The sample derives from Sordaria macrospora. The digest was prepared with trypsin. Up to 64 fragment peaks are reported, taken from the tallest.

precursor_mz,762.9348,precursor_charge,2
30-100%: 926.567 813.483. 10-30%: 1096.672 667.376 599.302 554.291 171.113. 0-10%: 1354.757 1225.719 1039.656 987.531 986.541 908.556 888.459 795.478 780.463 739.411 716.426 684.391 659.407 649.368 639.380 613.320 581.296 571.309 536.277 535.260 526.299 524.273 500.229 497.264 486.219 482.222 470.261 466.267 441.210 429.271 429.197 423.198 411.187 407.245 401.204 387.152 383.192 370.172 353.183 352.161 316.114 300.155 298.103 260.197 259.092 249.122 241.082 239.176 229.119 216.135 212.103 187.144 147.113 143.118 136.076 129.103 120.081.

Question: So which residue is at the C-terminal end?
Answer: Lysine, K.

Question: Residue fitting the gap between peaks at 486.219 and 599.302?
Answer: Delta = 113.083; match: leucine or isoleucine (L/I) (residue mass 113.084).

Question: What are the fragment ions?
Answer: {"y1-18": 129.103, "a2": 143.118, "y1": 147.113, "b2": 171.113, "internal PGG": 212.103, "internal VE": 229.119, "internal EE-18": 241.082, "internal EE": 259.092, "y2": 260.197, "internal EEG-18": 298.103, "b3": 300.155, "internal EEG": 316.114, "internal PGGGT": 370.172, "a4": 401.204, "y9^2": 407.245, "b4-18": 411.187, "b4": 429.197, "internal PGGGTA": 441.210, "b5": 486.219, "a6": 571.309, "b6-18": 581.296, "b6": 599.302, "y7": 659.407, "y8": 716.426, "y9-18": 795.478, "y9": 813.483, "y10-18": 908.556, "y10": 926.567, "y11": 1039.656, "y12": 1096.672, "y13": 1225.719, "y14": 1354.757}

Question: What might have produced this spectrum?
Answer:
1. AVEEGILPGGGTALIK 0.99

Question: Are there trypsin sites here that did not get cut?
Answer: No site was missed.

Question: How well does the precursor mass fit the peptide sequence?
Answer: The expected m/z is 762.9352, making the error -0.6 ppm.